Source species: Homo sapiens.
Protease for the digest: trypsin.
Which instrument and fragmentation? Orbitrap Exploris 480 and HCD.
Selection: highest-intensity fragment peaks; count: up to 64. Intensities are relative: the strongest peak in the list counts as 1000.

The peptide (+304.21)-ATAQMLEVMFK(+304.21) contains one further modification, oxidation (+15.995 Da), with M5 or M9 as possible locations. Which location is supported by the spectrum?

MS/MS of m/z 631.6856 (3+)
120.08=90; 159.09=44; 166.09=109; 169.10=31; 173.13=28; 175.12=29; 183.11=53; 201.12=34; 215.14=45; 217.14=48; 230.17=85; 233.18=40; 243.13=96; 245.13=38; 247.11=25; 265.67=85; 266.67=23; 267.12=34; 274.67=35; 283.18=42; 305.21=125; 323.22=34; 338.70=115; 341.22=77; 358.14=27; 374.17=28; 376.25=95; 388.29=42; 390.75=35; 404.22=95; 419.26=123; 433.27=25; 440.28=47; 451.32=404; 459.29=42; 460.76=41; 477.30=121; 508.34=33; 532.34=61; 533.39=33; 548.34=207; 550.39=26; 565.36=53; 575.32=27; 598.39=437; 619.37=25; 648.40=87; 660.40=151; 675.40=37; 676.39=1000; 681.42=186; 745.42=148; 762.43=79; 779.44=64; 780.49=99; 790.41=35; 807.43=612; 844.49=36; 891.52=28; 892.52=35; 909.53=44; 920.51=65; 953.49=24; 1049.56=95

The modification resides on M9; written in full, (+304.21)-ATAQMLEVM(+15.99)FK(+304.21). Fits M9, not M5: y3 at 745.42, b5 at 807.43 and b7 at 1049.56.

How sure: 99%
Matched peaks: immonium F 120.08 | internal LE-28 215.14 | internal ML-28 217.14 | internal LE 243.13 | internal ML 245.13 | internal VM(+15.99) 247.11 | cleaved tag 305.21 | internal MLE 374.17 | b1 376.25 | y1 451.32 | b2-18 459.29 | b2 477.30 | b3 548.34 | y2 598.39 | a4 648.40 | b4 676.39 | y3-64 681.42 | y3 745.42 | a5 779.44 | y4-64 780.49 | b5-17 790.41 | b5 807.43 | y4 844.49 | a6 892.52 | y5-64 909.53 | b6 920.51 | b7 1049.56